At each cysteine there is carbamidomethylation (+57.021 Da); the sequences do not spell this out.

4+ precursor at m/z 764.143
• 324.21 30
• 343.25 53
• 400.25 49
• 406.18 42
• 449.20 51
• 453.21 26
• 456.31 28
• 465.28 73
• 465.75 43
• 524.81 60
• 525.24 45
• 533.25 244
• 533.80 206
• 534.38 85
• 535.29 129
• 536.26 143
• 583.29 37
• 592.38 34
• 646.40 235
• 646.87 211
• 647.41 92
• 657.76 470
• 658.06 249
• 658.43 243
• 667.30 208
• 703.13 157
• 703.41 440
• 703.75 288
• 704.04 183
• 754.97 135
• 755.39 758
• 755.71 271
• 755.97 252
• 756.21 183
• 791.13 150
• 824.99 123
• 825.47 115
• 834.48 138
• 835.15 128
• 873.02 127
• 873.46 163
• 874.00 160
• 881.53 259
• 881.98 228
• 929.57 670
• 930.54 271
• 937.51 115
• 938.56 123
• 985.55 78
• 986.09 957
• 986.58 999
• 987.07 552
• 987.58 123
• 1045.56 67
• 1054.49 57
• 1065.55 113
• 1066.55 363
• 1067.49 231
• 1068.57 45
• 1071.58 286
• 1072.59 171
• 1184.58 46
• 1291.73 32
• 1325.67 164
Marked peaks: 929.57 -> y8, 465.28 -> y8^2, 1066.55 -> y9, 1291.73 -> y11, 646.40 -> y11^2, 986.09 -> y17^2, 657.76 -> y17^3, 791.13 -> y21^3, 704.04 -> b13^2, 881.98 -> b16^2, 406.18 -> b4-18, 535.29 -> b5-18, 536.26 -> b5-17, 667.30 -> b6-17, 1065.55 -> b10-18, 985.55 -> b18-18^2, 525.24 -> a5, 937.51 -> y16^2 or b9-18, 1067.49 -> y9 iso1
Putative IDs:
- QTGHEMPSSKPILEINPQHPMLAQIEK, probability 0.90
Mods: none
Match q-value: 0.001
Species: Acidithiobacillus caldus
Precursor neutral mass: 3052.543 Da

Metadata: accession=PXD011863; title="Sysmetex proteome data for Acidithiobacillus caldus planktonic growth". Taxonomy: Acidithiobacillus caldus. Sample details: material: planktonic cells. Digestion protease: trypsin. Instrument = LTQ Orbitrap Elite. Expect fragment mass errors of up to 0.5 m/z.